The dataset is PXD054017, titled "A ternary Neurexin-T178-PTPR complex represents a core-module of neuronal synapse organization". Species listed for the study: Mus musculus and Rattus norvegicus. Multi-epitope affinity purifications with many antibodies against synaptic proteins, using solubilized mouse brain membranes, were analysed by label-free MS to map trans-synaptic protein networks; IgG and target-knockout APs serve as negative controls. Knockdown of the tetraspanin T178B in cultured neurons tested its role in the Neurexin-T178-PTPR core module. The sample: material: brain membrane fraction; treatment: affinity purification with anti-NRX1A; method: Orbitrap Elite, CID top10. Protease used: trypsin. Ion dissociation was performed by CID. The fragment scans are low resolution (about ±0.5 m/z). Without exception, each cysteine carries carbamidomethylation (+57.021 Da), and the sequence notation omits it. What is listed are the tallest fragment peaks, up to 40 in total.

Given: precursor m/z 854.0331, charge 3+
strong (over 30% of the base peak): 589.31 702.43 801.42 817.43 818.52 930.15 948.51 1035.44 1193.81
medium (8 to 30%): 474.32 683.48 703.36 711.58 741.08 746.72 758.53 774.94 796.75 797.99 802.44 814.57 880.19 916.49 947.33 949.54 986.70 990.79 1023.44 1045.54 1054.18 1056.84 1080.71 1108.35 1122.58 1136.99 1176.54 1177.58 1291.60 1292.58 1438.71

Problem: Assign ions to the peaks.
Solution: {"y4": 474.32, "y5": 589.31, "y6": 702.43, "y7": 817.43, "y8": 948.51, "y9": 1035.44, "y10": 1122.58, "y13^2": 758.53, "b7": 801.42, "b8": 916.49, "b9": 1045.54, "b10": 1176.54, "b11": 1291.60, "b12": 1438.71, "b17^2": 986.70, "b20^2": 1136.99, "b21^2": 1193.81, "y16^2 or b16^2": 930.15, "y6 isotope": 703.36, "b7 isotope": 802.44, "y7 isotope": 818.52, "y8 isotope": 949.54, "b10 isotope": 1177.58, "b11 isotope": 1292.58}

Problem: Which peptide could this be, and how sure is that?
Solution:
1. DVLDCVVDEMDFSSMDLDDALR (confidence 0.99)

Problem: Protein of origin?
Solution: IQ motif and SEC7 domain-containing protein 2 (Iqsec2, Q5DU25, Mus musculus), residues 807 to 828 (other genes whose proteins hold it: 2).

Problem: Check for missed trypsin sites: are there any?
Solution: No missed sites.

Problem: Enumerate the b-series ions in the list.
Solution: b7, b8, b9, b10, b11, b12, b17, b20 and b21.